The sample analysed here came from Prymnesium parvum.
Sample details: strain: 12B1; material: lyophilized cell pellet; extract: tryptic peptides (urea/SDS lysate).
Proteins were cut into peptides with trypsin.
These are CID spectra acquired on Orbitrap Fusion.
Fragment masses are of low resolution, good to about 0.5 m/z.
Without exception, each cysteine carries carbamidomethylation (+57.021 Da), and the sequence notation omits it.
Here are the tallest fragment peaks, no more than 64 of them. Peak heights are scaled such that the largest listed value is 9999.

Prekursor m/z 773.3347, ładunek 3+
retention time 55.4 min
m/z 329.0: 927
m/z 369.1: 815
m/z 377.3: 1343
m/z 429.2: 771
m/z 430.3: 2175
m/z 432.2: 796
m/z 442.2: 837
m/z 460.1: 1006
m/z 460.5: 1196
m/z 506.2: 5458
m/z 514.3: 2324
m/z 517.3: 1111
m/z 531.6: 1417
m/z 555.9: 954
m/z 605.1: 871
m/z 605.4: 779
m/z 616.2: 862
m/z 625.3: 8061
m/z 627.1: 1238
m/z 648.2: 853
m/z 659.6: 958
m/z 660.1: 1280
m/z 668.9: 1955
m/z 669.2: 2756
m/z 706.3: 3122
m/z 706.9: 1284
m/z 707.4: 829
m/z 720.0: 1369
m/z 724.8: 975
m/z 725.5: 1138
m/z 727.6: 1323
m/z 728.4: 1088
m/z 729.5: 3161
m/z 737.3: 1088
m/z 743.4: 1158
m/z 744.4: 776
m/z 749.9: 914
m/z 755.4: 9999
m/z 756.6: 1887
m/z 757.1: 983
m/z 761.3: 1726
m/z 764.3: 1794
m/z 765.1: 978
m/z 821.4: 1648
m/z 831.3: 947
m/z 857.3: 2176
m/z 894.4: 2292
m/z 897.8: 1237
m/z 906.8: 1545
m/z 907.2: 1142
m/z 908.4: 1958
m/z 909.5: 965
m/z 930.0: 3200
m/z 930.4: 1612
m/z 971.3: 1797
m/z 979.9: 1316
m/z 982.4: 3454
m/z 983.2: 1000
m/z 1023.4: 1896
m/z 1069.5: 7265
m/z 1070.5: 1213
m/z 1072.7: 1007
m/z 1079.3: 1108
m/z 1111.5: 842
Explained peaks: y3 377.3, y4 506.2, y5 605.4, y6 706.3, y7 821.4, y8 908.4, y9 1023.4, y11++ 625.3, y12++ 668.9, y17++ 894.4, y18++ 930.0, y19++ 979.9, b11 982.4, b12 1069.5, b14++ 648.2, b19++ 906.8, b20++ 971.3, b22++ 1072.7, b5-H2O 442.2, a5 432.2, y8 13C 909.5, b11 13C 983.2, b12 13C 1070.5
Likeliest peptide: AASMVAGAHGESPEDSDTVEMAR (99%)
Modified residues: none; Monoisotopic mass: 2316.9951 Da; Precursor mass error: -5.5 ppm; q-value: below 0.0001; Protein: CYRIA/CYRIB Rac1 binding domain-containing protein (AB1Y20_013454, A0AB34IF62); Protein's organism: Prymnesium parvum